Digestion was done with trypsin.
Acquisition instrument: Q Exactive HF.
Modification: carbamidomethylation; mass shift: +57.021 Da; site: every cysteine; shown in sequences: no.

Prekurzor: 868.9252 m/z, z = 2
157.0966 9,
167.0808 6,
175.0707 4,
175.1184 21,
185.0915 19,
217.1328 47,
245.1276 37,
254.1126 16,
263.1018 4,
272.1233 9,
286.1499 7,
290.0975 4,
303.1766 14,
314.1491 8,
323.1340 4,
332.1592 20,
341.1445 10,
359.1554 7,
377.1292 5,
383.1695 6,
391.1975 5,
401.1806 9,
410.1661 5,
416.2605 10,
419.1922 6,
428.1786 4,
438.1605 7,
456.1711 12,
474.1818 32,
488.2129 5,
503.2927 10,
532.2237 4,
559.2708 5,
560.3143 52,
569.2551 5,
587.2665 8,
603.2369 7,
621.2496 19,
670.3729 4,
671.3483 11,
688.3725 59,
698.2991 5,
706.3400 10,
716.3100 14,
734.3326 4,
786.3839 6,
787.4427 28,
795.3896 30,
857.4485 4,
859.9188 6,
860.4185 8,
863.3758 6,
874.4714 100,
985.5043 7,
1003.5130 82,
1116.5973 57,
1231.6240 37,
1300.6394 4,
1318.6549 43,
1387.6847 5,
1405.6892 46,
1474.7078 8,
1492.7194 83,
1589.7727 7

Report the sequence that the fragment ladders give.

In neutral form, the 2+ precursor at m/z 868.9252 has a mass of 1735.836 Da.

y ions in order from the C-terminus, measured from water plus a proton (19.018):
y1 175.1184: +156.1006 = R
y2 303.1766: +128.0582 = Q
y3 416.2605: +113.0839 = L/I
y4 503.2927: +87.0322 = S
y5 560.3143: +57.0216 = G
y6 688.3725: +128.0582 = Q
y7 787.4427: +99.0702 = V
y8 874.4714: +87.0287 = S
y9 1003.5130: +129.0416 = E
y10 1116.5973: +113.0843 = L/I
y11 1231.6240: +115.0267 = D
y12 1318.6549: +87.0309 = S
y13 1405.6892: +87.0343 = S
y14 1492.7194: +87.0302 = S
y15 1589.7727: +97.0533 = P
Step from the last y ion to MH+: 147.07 = F

Series: b; read from: N-terminus; start: a proton (1.007):
b2 245.1276: +244.1203 = a gap consistent with F + P, or L/I + M
b3 332.1592: +87.0316 = S
b4 419.1922: +87.0330 = S
b6 621.2496: +202.0574 = a gap consistent with D + S
b7 734.3326: +113.0830 = L/I
b8 863.3758: +129.0432 = E

The match is FPSSSDLESVQGSIQR (calculated mass 1735.838 Da). The steps do not tell L from I, so the letters chosen there are not shown by the ladders.

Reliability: very strong, 99%
Fragment matches: 157.0966 [PS-CO internal], 167.0808 [PS-H2O internal], 175.0707 [SS internal], 175.1184 [y1], 185.0915 [PS internal], 217.1328 [a2], 245.1276 [b2], 254.1126 [PSS-H2O internal], 272.1233 [PSS internal], 286.1499 [y2-NH3], 290.0975 [SSD internal], 303.1766 [y2], 314.1491 [b3-H2O], 332.1592 [b3], 359.1554 [PSSS internal], 377.1292 [SSSD internal], 391.1975 [a4], 401.1806 [b4-H2O], 416.2605 [y3], 419.1922 [b4], 474.1818 [PSSSD internal], 488.2129 [b5-H2O], 503.2927 [y4], 560.3143 [y5], 587.2665 [PSSSDL internal], 603.2369 [b6-H2O], 621.2496 [b6], 671.3483 [y6-NH3], 688.3725 [y6], 706.3400 [a7], 734.3326 [b7], 786.3839 [y15-H2O²⁺], 787.4427 [y7], 795.3896 [y15²⁺], 857.4485 [y8-NH3], 859.9188 [p-H2O²⁺], 860.4185 [p-NH3²⁺], 863.3758 [b8], 874.4714 [y8], 985.5043 [y9-H2O], 1003.5130 [y9], 1116.5973 [y10], 1231.6240 [y11], 1300.6394 [y12-H2O], 1318.6549 [y12], 1387.6847 [y13-H2O], 1405.6892 [y13], 1474.7078 [y14-H2O], 1492.7194 [y14], 1589.7727 [y15]